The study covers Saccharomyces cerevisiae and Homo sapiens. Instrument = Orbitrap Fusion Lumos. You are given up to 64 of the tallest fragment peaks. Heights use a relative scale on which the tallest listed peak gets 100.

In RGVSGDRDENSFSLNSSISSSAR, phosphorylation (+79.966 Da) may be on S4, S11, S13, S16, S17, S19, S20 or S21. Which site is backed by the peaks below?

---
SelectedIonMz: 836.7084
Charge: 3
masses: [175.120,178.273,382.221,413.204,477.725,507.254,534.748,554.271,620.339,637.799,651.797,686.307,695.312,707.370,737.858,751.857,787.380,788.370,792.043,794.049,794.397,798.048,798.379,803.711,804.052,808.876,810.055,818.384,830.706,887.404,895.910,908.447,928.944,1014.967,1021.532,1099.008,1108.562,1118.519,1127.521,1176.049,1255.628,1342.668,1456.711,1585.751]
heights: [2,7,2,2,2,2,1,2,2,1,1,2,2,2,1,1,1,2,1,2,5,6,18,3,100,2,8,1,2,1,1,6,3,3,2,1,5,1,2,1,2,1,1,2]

S4, not S11, is consistent with y(17)++ at 928.944, y(19)++ at 1014.967 and y(15) at 1585.751. When tested against y(17)++ at 928.944, y(19)++ at 1014.967 and y(11) at 1108.562, the placement at S4 holds and the placement at S13 does not. The fragment evidence, y(8) at 794.397, y(9) at 908.447 and y(11) at 1108.562, agrees with S4 but not with S16. RGVS[Phospho]GDRDENSFSLNSSISSSAR, modified at S4.

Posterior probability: 0.99
Ions assigned:
804.052: parent-H3PO4+++
908.447: y(9)
1108.562: y(11)
794.397: y(8)
928.944: y(17)++
1014.967: y(19)++
382.221: b(4)-H3PO4
175.120: y(1)
808.876: b(15)-H3PO4++
1021.532: y(10)
1127.521: y(22)-H3PO4++
707.370: y(7)
507.254: y(5)
413.204: b(8)-H3PO4++
554.271: b(6)-H3PO4
1255.628: y(12)
477.725: b(9)-H3PO4++
695.312: b(13)-H3PO4++
830.706: parent-H2O+++
620.339: y(6)
1585.751: y(15)
1118.519: b(22)-H3PO4++
651.797: b(12)-H3PO4++
895.910: b(17)-H3PO4++
1456.711: y(14)
1342.668: y(13)
534.748: b(10)-H3PO4++
751.857: b(14)-H3PO4++
1099.008: y(21)-H3PO4++